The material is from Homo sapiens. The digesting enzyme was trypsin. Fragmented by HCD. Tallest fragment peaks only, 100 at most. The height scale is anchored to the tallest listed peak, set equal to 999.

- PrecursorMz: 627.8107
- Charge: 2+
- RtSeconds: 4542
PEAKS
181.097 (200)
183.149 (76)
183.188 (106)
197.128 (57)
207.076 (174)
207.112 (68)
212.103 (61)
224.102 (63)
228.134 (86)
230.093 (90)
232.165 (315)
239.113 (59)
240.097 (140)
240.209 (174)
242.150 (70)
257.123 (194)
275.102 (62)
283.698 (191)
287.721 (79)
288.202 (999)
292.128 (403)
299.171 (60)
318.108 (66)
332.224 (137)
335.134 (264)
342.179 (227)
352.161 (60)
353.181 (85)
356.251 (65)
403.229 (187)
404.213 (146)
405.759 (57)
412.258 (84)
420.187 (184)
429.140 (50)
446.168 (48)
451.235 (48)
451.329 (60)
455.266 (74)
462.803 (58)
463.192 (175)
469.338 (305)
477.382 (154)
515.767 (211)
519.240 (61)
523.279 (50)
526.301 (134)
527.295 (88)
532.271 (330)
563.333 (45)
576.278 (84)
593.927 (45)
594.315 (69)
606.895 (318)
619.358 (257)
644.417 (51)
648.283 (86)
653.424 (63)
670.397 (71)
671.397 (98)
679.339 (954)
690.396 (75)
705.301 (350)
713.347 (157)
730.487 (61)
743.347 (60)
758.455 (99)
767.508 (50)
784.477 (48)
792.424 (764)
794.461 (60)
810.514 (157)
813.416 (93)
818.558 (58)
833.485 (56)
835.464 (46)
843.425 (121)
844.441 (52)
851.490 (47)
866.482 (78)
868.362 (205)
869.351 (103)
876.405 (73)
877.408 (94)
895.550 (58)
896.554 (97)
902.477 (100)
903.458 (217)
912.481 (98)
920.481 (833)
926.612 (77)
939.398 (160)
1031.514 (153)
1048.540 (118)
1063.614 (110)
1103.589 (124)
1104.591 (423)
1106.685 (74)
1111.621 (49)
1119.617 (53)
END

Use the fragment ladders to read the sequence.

The precursor sits at m/z 627.8107 with charge 2+, so the neutral mass is 1253.607 Da.

Beginning at water plus a proton (19.018), read the y ions from the C-terminus:
y2 288.202: +269.184 = maybe L/I + R; order not shown
y3 403.229: +115.027 = D
y4 532.271: +129.042 = E
y5 679.339: +147.068 = F
y6 792.424: +113.085 = L/I
y7 920.481: +128.057 = Q
y8 1048.540: +128.059 = Q
From the end of the y ladder to the whole peptide (MH+): 206.07 = Y with the terminal +43.01

b ladder, starting at 1.007 for a proton, read from the N-terminus:
b1 207.076: +206.069 = Y with the terminal +43.01
b2 335.134: +128.058 = Q
b3 463.192: +128.058 = Q
b4 576.278: +113.086 = L/I

The steps fix [+43.0058]-YQQLFED{269.184}, where a mass stands for residues that they leave open. I and L are not distinguished.

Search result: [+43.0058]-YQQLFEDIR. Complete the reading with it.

IR accounts for the 269.184 gap (calc. 269.185).
The peptide's calculated mass is 1253.604 Da.

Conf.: secure, 99%
Fragment annotation: 207.076 -> b1, 288.202 -> y2, 318.108 -> b2-NH3, 335.134 -> b2, 403.229 -> y3, 446.168 -> b3-NH3, 463.192 -> b3, 515.767 -> y8-H2O++, 532.271 -> y4, 576.278 -> b4, 679.339 -> y5, 792.424 -> y6, 902.477 -> y7-H2O, 903.458 -> y7-NH3, 920.481 -> y7, 1031.514 -> y8-NH3, 1048.540 -> y8